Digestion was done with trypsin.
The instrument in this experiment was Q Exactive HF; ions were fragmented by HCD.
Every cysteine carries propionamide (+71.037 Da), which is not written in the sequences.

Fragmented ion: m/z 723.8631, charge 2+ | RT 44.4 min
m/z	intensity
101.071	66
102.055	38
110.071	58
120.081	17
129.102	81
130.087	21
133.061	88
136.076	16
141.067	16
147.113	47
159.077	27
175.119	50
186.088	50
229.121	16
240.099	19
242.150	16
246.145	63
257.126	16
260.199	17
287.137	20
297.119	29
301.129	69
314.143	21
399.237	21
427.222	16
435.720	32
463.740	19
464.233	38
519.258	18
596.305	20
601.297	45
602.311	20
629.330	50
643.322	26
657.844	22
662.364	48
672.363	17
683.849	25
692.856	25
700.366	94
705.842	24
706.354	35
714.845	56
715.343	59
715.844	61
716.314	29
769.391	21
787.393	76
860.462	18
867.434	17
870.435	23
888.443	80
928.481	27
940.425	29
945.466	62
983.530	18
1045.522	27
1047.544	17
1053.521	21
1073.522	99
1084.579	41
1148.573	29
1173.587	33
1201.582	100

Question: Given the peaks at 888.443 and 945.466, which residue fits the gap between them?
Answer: A difference of 57.023 is observed; it matches glycine (G), residue mass 57.021.

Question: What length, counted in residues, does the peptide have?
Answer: Number of residues: 13.

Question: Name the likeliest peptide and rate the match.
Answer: RLETEASTGQQLN - 0.99

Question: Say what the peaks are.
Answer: b11 1201.582, b10 1073.522, b6 700.366, y1 133.061, b8 888.443, b7 787.393, imm(Q) 101.071, y2 246.145, b9 945.466, precursor-NH3++ iso1 715.844, precursor-NH3++ 715.343, b5 629.330, int. GQ 186.088, b11++ 601.297, imm(E) 102.055, b9-H2O++ 464.233, a11 1173.587, b8-H2O++ 435.720, int. AS 159.077, a10 1045.522, b8-H2O 870.435, b12++ 657.844, b7-H2O 769.391, b3 399.237, int. TGQ 287.137, int. QL 242.150, y2-NH3 229.121, int. AS-H2O 141.067, int. QQ 257.126

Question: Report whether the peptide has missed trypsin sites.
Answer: 1 missed, following R1.

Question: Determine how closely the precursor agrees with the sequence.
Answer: The m/z calculates to 723.8628, so the error is +0.4 ppm.

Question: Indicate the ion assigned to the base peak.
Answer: The peak at m/z 1201.582 is b11: the first 11 residues (RLETEASTGQQ), charge 1+.

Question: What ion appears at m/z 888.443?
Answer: m/z 888.443 corresponds to b8, i.e. the first 8 residues (RLETEAST), charge 1+.